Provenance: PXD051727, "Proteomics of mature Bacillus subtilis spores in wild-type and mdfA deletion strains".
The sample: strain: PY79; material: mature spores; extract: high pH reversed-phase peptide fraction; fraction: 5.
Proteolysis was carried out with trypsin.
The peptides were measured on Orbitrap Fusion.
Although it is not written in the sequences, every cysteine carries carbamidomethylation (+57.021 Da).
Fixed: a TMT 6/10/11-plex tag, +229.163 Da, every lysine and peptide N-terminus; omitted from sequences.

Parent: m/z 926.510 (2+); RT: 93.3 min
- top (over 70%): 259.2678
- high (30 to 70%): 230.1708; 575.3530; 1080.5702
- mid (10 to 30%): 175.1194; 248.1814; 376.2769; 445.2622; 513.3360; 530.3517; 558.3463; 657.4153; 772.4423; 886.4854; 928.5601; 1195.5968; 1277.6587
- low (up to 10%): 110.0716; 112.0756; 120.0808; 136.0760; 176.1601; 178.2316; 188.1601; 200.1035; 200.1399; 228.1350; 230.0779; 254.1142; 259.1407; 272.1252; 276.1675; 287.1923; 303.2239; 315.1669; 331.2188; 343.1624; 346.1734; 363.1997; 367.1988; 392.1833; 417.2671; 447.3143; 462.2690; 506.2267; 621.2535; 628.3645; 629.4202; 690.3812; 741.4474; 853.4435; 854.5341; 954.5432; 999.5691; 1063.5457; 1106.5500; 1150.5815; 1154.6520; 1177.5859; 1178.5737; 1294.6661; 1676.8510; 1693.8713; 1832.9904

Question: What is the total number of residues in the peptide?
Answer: Residues: 14.

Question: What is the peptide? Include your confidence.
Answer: TNLVN[+0.9840]NIYN[+0.9840]LVSTR
Estimated confidence: very high, 99%

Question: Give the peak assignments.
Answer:
175.1194,y1
276.1675,y2
363.1997,y3
462.2690,y4
575.3530,y5
690.3812,y6
853.4435,y7
1080.5702,y9
1195.5968,y10
1294.6661,y11
331.2188,b1
445.2622,b2
558.3463,b3
657.4153,b4
772.4423,b5
886.4854,b6
999.5691,b7
1277.6587,b9
259.1407,y2-17
346.1734,y3-17
1063.5457,y9-17
1177.5859,y10-18
1178.5737,y10-17
303.2239,a1
417.2671,a2
530.3517,a3
629.4202,a4
200.1399,int. NL-28
228.1350,int. NL
230.0779,int. N[+0.9840]N
343.1624,int. N[+0.9840]NI
392.1833,int. IYN[+0.9840]
506.2267,int. N[+0.9840]NIY
136.0760,immonium Y
230.1708,intact tag

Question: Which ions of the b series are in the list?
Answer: b1, b2, b3, b4, b5, b6, b7 and b9.

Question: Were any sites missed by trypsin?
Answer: There are none.

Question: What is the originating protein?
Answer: Spore protein YdhD not involved in spore germination (B4122_0772, A0AAP1H9E0), residues 189 to 202.